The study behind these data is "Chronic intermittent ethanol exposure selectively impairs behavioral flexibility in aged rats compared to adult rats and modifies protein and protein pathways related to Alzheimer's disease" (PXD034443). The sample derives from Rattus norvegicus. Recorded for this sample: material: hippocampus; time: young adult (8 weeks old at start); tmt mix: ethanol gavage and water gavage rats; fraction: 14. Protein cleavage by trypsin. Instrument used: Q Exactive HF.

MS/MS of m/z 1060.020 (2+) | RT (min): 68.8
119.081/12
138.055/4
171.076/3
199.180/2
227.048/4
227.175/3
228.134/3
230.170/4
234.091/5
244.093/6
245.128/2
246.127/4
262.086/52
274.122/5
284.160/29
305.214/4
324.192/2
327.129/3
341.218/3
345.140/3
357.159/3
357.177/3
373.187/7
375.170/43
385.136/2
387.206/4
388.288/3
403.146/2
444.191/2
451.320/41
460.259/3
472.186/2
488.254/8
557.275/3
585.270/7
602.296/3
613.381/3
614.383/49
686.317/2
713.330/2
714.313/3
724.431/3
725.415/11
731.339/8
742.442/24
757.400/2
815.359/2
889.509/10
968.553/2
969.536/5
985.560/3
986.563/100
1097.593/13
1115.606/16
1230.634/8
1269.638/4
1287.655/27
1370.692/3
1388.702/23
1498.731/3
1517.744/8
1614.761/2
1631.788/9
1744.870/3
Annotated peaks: 451.32: y1; 614.38: y2; 742.44: y3; 889.51: y4; 986.56: y5; 1115.61: y6; 1230.63: y7; 1287.66: y8; 1388.70: y9; 1517.74: y10; 1631.79: y11; 1744.87: y12; 262.09: b2; 375.17: b3; 488.25: b4; 602.30: b5; 731.34: b6; 724.43: y3-H2O; 725.42: y3-NH3; 969.54: y5-NH3; 1097.59: y6-H2O; 1269.64: y8-H2O; 1370.69: y9-H2O; 1614.76: y11-NH3; 357.16: b3-H2O; 585.27: b5-NH3; 713.33: b6-H2O; 714.31: b6-NH3; 815.36: b7-NH3; 234.09: a2; 460.26: a4; 199.18: internal LL-CO; 227.18: internal LL; 228.13: internal LN; 244.09: internal NE; 245.13: internal PF; 246.13: internal C[+57.0215]L-CO; 274.12: internal C[+57.0215]L; 327.13: internal NET-H2O; 341.22: internal LLN; 345.14: internal NET; 357.18: internal LNE; 373.19: internal PFQ; 387.21: internal C[+57.0215]LL; 403.15: internal ETGD; 305.21: cleaved tag
Candidates:
1) TC[+57.0215]LLNETGDEPFQYK[+304.2071]: 0.99
Modifications: carbamidomethylation on C2 and a TMTpro tag on K15 | Elemental formula: C87[13C]7H144N20[15N]2O31S | Monoisotopic mass: 2118.0264 Da | Explained intensity: 86% | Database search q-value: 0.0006 | Protein: Glutamine synthetase (Glul, P09606) | Location: 358-372 | Organism: Rattus norvegicus | Order not fixed by the main ion series: T1-C2